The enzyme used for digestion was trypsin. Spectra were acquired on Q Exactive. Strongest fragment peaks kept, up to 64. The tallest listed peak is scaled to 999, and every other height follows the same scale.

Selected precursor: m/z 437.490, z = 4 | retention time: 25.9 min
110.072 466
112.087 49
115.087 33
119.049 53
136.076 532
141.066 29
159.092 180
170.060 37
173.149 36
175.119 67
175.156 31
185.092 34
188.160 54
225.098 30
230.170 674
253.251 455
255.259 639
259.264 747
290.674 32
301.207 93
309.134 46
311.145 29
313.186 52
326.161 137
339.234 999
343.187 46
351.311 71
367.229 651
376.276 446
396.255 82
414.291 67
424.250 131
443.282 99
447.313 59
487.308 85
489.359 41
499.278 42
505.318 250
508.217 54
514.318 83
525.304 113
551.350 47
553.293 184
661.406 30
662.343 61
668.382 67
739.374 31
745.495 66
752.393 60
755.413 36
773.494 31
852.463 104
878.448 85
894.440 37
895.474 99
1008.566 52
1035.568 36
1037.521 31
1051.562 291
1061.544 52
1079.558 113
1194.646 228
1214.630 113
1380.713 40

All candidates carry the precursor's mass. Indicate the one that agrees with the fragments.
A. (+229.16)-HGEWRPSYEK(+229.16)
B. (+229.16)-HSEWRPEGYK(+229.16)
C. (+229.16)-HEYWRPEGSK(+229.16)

Answer A: (+229.16)-HGEWRPSYEK(+229.16). Matched b and y ions by option: 15 for A, 3 for B and 3 for C.

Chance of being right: 0.99
Peak annotations: 110.072 [imm(H)]; 112.087 [imm(R-NH3)]; 136.076 [imm(Y)]; 159.092 [imm(W)]; 185.092 [int(PS)]; 230.170 [cleaved tag]; 339.234 [a1]; 343.187 [int(WR)]; 367.229 [b1]; 376.276 [y1]; 396.255 [a2]; 424.250 [b2]; 487.308 [y2-H2O]; 505.318 [y2]; 553.293 [b3]; 662.343 [y8^2]; 668.382 [y3]; 739.374 [b4]; 755.413 [y4]; 852.463 [y5]; 878.448 [b5-NH3]; 895.474 [b5]; 1008.566 [y6]; 1051.562 [a7]; 1061.544 [b7-H2O]; 1079.558 [b7]; 1194.646 [y7]; 1380.713 [y9]